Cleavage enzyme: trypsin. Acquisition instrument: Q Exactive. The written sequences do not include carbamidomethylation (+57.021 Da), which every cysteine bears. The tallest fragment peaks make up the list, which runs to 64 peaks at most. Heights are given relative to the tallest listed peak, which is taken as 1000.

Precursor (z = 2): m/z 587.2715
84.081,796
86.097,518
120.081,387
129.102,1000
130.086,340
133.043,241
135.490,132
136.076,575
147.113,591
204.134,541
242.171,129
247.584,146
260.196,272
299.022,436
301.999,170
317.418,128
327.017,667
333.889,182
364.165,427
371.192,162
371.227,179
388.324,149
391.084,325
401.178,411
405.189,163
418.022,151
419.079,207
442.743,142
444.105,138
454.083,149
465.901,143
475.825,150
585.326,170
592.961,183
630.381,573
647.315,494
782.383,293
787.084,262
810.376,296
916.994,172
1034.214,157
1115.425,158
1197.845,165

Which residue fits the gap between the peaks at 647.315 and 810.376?
They sit 163.061 apart, and that matches tyrosine (Y) (residue mass 163.063).

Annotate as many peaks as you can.
y1 +K = 147.11, y2 +G = 204.13, y3 +C = 364.17, b3 +RED = 401.18, b5 +VF = 647.32, b6 +Y = 810.38, y1-H2O = 129.10, y1-NH3 = 130.09, a6 = 782.38, immonium K-NH3 = 84.08, immonium F = 120.08, immonium C(cam) = 133.04, immonium Y = 136.08

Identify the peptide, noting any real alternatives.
{"REDVFYCGK": "99%"}